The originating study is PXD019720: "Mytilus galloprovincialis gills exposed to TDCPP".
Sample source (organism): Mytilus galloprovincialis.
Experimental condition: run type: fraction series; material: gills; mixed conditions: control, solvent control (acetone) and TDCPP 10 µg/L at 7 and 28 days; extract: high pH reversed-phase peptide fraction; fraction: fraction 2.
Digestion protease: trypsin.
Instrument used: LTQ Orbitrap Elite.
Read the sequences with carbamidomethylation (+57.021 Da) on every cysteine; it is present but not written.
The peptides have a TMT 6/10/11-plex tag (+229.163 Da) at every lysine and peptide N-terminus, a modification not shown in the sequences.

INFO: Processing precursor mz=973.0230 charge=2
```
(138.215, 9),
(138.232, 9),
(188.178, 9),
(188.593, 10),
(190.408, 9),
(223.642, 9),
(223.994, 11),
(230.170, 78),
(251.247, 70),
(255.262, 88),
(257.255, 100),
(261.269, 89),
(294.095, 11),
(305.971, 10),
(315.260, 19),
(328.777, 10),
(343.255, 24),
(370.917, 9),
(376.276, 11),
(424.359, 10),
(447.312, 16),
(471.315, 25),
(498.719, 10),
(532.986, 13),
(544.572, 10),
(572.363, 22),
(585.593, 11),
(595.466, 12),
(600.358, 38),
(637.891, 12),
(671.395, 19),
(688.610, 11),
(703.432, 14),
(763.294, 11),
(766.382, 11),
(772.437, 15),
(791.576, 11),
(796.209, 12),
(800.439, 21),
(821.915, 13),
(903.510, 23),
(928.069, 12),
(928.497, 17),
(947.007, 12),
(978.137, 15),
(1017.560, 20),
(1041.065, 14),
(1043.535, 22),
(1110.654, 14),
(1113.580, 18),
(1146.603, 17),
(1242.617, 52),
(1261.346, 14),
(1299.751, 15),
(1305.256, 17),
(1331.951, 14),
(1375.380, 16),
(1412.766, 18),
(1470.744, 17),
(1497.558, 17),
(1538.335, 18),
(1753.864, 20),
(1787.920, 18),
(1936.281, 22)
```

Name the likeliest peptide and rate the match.
LQEAEQNAEAANAK
Probability: 0.99

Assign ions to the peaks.
376.276 = y1 | 447.312 = y2 | 703.432 = y5 | 903.510 = y7 | 1017.560 = y8 | 343.255 = b1 | 471.315 = b2 | 600.358 = b3 | 671.395 = b4 | 800.439 = b5 | 928.497 = b6 | 1113.580 = b8 | 1242.617 = b9 | 315.260 = a1 | 572.363 = a3 | 230.170 = intact tag

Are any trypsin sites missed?
None.

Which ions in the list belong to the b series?
b1, b2, b3, b4, b5, b6, b8 and b9.

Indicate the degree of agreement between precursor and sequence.
The theoretical value, m/z 973.0232, yields a relative error of -0.2 ppm.